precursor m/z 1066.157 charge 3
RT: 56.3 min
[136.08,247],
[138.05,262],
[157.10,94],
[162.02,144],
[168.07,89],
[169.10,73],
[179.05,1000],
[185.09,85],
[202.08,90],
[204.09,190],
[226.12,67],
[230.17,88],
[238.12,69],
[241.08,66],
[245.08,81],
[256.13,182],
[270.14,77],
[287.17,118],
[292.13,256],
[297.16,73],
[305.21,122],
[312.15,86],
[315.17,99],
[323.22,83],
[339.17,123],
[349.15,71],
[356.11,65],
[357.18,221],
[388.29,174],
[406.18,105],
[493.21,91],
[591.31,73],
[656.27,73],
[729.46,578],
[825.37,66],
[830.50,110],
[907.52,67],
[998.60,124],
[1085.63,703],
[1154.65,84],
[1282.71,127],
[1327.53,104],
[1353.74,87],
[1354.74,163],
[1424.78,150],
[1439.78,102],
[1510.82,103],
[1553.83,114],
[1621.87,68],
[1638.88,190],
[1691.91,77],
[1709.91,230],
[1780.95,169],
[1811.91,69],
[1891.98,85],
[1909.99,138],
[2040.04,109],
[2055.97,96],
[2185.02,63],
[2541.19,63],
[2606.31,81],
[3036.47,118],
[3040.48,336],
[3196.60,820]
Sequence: SPATPQAK(tmtpro)PEGAAGAAAEEEEDEYSGGLC(cam)
Certainty: 0.99
Formula: C127[13C]7H207N33[15N]2O53S | Theoretical neutral mass: 3195.4475 Da | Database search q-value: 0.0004 | Organism: Rattus norvegicus | Order taken from the database: S1-P2, P5-K8, P9-A12, G14-A15, E19-E23
Matched peaks: 136.08 -> imm. Y; 157.10 -> a2; 169.10 -> internal-PA; 179.05 -> y1; 185.09 -> b2; 202.08 -> internal-SGG; 226.12 -> internal-PQ; 238.12 -> b3-18; 245.08 -> internal-ED; 256.13 -> b3; 270.14 -> internal-PAT; 292.13 -> y2; 297.16 -> internal-PQA; 305.21 -> intact tag; 315.17 -> internal-SGGL; 339.17 -> b4-18; 349.15 -> y3; 357.18 -> b4; 406.18 -> y4; 493.21 -> y5; 656.27 -> y6; 729.46 -> internal-PQAK(tmtpro); 1085.63 -> b8; 1439.78 -> b12; 1510.82 -> b13; 1638.88 -> b15; 1691.91 -> b16-18; 1709.91 -> b16; 1780.95 -> b17; 1891.98 -> b18-18; 1909.99 -> b18; 2541.19 -> b23

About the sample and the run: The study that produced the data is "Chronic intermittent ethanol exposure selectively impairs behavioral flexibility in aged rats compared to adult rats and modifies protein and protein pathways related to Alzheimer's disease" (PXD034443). Origin (species): Rattus norvegicus. Sample details: material: hippocampus; time: young adult (8 weeks old at start); tmt mix: ethanol gavage and water gavage rats; fraction: 23. Proteins were subjected to digestion with trypsin. Mass spectrometer used: Q Exactive HF.